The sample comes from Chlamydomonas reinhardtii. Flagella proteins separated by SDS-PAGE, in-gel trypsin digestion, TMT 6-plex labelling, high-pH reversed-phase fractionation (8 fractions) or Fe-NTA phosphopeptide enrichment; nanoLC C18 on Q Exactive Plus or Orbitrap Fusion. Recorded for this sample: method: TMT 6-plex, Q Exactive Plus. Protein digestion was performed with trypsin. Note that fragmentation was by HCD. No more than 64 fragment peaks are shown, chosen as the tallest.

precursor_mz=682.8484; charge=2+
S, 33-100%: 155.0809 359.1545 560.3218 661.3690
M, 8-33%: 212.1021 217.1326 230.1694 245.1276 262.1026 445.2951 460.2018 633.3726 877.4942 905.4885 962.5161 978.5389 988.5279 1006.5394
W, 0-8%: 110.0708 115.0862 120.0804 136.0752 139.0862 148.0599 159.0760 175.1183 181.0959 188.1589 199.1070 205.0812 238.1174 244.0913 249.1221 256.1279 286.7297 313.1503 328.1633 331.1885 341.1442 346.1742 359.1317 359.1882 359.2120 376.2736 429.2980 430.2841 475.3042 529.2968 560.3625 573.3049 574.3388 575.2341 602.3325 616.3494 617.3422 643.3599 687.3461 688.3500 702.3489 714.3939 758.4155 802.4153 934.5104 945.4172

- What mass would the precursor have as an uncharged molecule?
  Neutral mass = 2 × (m/z − 1.00728) = 1363.682 Da.

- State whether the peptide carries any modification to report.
  Yes, it is modified: a TMT 6/10/11-plex tag on K2.

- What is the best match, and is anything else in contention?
  SK[+229.1629]DTPFTPGGE [near certain]

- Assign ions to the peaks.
  - 359.1545: y(4)
- 560.3218: b(3)
- 155.0809: int(PG)
- 661.3690: b(4)
- 230.1694: whole tag
- 212.1021: int(PGG)
- 877.4942: a(6)
- 905.4885: b(6)
- 978.5389: a(7)
- 262.1026: y(3)
- 633.3726: a(4)
- 988.5279: b(7)-H2O
- 1006.5394: b(7)
- 460.2018: y(5)
- 445.2951: b(2)
- 217.1326: int(PF-CO)
- 245.1276: int(PF)
- 148.0599: y(1)
- 643.3599: b(4)-H2O
- 205.0812: y(2)
- 341.1442: y(4)-H2O
- 313.1503: int(TPGG)
- 199.1070: int(TP)
- 249.1221: int(FT)
- 328.1633: int(TPF-H2O)
- 346.1742: int(TPF)
- 120.0804: F immonium
- 244.0913: y(3)-H2O
- 574.3388: int(K[+229.1629]DT)
- 758.4155: b(5)
- 238.1174: int(TPG-H2O)
- 256.1279: int(TPG)
- 181.0959: int(TP-H2O)